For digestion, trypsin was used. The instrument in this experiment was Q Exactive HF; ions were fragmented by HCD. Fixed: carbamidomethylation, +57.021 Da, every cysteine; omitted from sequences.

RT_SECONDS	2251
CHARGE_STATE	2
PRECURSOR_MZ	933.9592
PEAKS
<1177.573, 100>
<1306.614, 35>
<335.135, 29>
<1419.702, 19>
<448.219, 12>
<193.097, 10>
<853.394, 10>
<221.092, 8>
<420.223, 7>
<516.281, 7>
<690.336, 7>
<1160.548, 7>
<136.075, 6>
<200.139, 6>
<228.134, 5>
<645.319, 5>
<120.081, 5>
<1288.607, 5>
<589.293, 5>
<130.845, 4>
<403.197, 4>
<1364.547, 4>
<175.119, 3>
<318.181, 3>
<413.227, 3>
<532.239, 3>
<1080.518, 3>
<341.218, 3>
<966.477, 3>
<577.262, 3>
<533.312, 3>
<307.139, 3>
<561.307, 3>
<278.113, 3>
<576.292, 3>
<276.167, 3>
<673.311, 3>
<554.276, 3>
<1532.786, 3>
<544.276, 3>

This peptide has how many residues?
Number of residues: 15.

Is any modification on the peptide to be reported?
No, none to report.

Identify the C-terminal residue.
That is arginine (R).

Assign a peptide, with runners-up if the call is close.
{"GYNLLEPNIYNYHTR": "99%"}

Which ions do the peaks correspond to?
y(10) 1306.614, b(3) 335.135, y(11) 1419.702, b(4) 448.219, a(2) 193.097, y(6) 853.394, b(2) 221.092, a(4) 420.223, imm(Y) 136.075, internal NL-CO 200.139, internal NL 228.134, y(10)-H2O 1288.607, y(9)^2 589.293, y(1) 175.119, y(3) 413.227, y(8) 1080.518, internal NLL 341.218, y(7) 966.477, a(3) 307.139, b(5) 561.307, internal YN 278.113, y(4) 576.292, y(2) 276.167, y(12) 1532.786, b(5)-NH3 544.276

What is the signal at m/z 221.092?
The m/z 221.092 peak is b(2), meaning the first 2 residues (GY), charge 1+.

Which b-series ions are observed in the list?
b2, b3, b4 and b5.

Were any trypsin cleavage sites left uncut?
No, none.

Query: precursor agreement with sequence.
-1.2 ppm, based on a calculated m/z of 933.9603.